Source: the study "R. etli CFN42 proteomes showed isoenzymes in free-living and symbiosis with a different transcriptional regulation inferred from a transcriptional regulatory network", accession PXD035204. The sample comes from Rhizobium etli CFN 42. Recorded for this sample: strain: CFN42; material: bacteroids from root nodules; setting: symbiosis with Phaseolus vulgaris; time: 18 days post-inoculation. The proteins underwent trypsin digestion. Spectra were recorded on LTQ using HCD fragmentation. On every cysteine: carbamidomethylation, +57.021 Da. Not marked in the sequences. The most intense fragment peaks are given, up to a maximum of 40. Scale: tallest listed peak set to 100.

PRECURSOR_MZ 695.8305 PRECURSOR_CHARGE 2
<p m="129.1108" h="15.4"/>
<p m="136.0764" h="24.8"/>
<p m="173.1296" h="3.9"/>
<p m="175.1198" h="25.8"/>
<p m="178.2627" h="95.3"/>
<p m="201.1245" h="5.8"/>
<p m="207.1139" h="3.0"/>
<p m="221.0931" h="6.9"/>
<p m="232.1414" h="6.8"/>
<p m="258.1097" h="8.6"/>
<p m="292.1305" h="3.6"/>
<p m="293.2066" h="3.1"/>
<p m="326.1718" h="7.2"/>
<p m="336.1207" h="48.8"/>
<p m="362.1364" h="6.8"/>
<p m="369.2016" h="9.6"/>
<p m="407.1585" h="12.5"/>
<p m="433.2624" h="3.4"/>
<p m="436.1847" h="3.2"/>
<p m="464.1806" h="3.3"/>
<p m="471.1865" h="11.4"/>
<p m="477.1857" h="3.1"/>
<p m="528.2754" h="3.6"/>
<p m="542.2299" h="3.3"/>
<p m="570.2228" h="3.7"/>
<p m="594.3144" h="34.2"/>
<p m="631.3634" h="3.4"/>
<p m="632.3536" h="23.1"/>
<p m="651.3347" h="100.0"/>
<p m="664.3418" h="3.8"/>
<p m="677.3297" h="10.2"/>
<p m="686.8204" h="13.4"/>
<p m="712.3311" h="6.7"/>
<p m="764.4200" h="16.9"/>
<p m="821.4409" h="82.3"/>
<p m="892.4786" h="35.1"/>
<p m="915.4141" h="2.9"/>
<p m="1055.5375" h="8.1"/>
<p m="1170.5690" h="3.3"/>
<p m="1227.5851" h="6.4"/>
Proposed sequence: YGDYAGIGPGAHGR
Probability: 0.99
Modifications: none; Calculated mass: 1389.6426 Da; Mass error: +2.8 ppm; Share of listed intensity explained: 68%; Cleavages seen: 11 of 13; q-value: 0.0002; Protein: Heme chaperone HemW (hemNch, Q2KDA4); Residues the ladder does not order: P9-A11
What each peak is:
<p m="129.1108" h="15.4"/> ?
<p m="136.0764" h="24.8"/> imm Y
<p m="173.1296" h="3.9"/> ?
<p m="175.1198" h="25.8"/> y_1
<p m="178.2627" h="95.3"/> ?
<p m="201.1245" h="5.8"/> ?
<p m="207.1139" h="3.0"/> ?
<p m="221.0931" h="6.9"/> b_2
<p m="232.1414" h="6.8"/> y_2
<p m="258.1097" h="8.6"/> ?
<p m="292.1305" h="3.6"/> YAG internal
<p m="293.2066" h="3.1"/> ?
<p m="326.1718" h="7.2"/> y_7^2
<p m="336.1207" h="48.8"/> b_3
<p m="362.1364" h="6.8"/> ?
<p m="369.2016" h="9.6"/> y_3
<p m="407.1585" h="12.5"/> GDYA internal
<p m="433.2624" h="3.4"/> ?
<p m="436.1847" h="3.2"/> ?
<p m="464.1806" h="3.3"/> ?
<p m="471.1865" h="11.4"/> ?
<p m="477.1857" h="3.1"/> ?
<p m="528.2754" h="3.6"/> y_11^2
<p m="542.2299" h="3.3"/> a_5
<p m="570.2228" h="3.7"/> b_5
<p m="594.3144" h="34.2"/> y_6
<p m="631.3634" h="3.4"/> ?
<p m="632.3536" h="23.1"/> ?
<p m="651.3347" h="100.0"/> y_7
<p m="664.3418" h="3.8"/> ?
<p m="677.3297" h="10.2"/> ?
<p m="686.8204" h="13.4"/> p-18^2
<p m="712.3311" h="6.7"/> ?
<p m="764.4200" h="16.9"/> y_8
<p m="821.4409" h="82.3"/> y_9
<p m="892.4786" h="35.1"/> y_10
<p m="915.4141" h="2.9"/> ?
<p m="1055.5375" h="8.1"/> y_11
<p m="1170.5690" h="3.3"/> y_12
<p m="1227.5851" h="6.4"/> y_13